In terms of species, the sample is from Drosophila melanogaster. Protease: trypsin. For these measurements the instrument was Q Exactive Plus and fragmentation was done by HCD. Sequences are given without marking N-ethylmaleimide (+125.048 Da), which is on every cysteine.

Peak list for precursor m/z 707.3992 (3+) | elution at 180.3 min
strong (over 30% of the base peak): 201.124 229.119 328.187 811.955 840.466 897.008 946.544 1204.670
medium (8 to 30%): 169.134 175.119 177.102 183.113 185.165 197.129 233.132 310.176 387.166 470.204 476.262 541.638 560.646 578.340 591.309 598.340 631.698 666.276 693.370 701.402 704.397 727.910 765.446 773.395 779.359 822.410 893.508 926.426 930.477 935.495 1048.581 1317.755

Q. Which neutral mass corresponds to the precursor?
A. Using (m/z − 1.00728) × 3, the mass is 2119.176 Da.

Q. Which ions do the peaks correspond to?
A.
175.119,y1 +R
578.340,y5
693.370,y6 +D
822.410,y7 +E
935.495,y8 +L
1048.581,y9 +L
1204.670,y11 +GV
1317.755,y12 +I
727.910,y13++ +H
811.955,y15++ +PA
840.466,y16++ +G
897.008,y17++ +I
598.340,y17+++
946.544,y18++ +V
229.119,b2 +EV
328.187,b3 +V
310.176,b3-H2O
201.124,a2
701.402,prec-H2O+++
476.262,int. PAHIG

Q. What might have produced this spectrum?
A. EVVIGPAHIGVLLEDGKAFR [confident]